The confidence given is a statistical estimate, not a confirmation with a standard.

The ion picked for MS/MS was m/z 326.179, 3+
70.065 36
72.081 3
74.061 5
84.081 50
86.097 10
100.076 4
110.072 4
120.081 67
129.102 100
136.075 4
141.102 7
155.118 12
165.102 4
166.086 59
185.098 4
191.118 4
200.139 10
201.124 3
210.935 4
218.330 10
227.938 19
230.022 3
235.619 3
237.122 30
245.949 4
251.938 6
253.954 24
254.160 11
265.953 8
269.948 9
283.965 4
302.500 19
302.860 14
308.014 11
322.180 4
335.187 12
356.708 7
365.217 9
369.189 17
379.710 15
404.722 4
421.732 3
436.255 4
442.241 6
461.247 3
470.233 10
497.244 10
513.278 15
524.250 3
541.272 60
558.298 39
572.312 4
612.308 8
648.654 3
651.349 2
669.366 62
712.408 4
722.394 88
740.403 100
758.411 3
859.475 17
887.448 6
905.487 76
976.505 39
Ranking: {"APRDTAKAF": 0.99}
Bonds covered: 6 of 8 | Protein's organism: Homo sapiens | Measured neutral mass: 975.515 Da
What each peak is: {"y1": 166.086, "y2": 237.122, "y3": 365.217, "y4": 436.255, "y7^2+": 404.722, "y8": 905.487, "y8^3+": 302.500, "b5": 541.272, "b6": 612.308, "b7": 740.403, "b5-NH3": 524.250, "b7-H2O": 722.394, "a2": 141.102, "a5": 513.278, "a7": 712.408, "int. AK": 200.139, "int. PR": 254.160, "int. PRD": 369.189, "int. PRDT": 470.233, "int. PRDTAK": 669.366, "imm P": 70.065, "imm T": 74.061, "imm K-NH3": 84.081, "imm F": 120.081}

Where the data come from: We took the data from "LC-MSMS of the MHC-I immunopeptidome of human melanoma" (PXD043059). The sample analysed here came from Homo sapiens. Conditions of this sample: extract: MHC class I immunoprecipitated peptides. No protease step here; the peptides were measured undigested. Note that the instrument was orbitrap.